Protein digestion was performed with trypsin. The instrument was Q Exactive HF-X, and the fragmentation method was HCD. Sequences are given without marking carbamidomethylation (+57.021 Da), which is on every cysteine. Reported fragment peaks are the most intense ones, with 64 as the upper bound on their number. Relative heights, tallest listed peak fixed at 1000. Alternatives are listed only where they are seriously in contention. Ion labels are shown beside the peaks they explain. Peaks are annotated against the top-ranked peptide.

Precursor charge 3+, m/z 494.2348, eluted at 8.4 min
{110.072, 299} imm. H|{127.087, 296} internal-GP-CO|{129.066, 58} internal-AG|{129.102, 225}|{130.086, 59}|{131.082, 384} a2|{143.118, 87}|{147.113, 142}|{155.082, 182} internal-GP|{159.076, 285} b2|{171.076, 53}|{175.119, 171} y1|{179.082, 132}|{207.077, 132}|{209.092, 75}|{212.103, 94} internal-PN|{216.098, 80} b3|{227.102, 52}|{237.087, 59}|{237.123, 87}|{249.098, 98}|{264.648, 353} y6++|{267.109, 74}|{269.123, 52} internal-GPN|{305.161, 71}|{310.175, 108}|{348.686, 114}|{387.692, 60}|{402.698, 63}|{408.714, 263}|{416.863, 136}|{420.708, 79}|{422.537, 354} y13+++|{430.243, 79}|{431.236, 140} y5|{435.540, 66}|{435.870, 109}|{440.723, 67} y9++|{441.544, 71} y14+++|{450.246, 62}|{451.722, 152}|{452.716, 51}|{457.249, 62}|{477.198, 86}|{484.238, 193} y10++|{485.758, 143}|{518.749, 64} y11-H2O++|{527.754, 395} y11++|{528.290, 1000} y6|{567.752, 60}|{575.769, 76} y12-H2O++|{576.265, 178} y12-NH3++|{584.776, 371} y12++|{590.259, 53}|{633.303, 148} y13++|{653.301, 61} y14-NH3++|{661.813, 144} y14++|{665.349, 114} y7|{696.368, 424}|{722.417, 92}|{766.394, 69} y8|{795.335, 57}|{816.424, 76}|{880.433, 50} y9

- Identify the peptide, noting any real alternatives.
  #1 SAGPNSSNTHPGAAGR [99%]